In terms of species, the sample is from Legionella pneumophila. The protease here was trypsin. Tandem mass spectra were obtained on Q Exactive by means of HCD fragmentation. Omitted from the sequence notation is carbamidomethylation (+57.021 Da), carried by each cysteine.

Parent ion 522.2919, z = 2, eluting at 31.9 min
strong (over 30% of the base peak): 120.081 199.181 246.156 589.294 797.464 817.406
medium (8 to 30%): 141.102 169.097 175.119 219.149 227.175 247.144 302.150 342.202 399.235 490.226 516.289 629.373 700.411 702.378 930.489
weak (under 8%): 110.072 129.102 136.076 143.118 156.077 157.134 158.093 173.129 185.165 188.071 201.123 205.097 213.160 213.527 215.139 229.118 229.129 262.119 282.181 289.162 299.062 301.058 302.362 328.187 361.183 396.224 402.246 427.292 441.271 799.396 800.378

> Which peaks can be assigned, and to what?
158.093 y1-NH3
175.119 y1
185.165 int LV-CO
199.181 a2
201.123 int LD-CO
213.160 int LV
227.175 b2
229.118 int LD
229.129 y2-NH3
246.156 y2
328.187 int DLV
342.202 b3
361.183 y3
441.271 int LDLV
490.226 y4
589.294 y5
702.378 y6
799.396 y7-H2O
800.378 y7-NH3
817.406 y7
930.489 y8

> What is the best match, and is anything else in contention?
LLDLVEDAR
Est. probability: 0.99

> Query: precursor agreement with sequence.
Error +3.2 ppm vs. calculated m/z 522.2902.

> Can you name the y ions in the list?
y1, y2, y3, y4, y5, y6, y7 and y8.

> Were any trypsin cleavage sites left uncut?
There are none.

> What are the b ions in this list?
b2 and b3.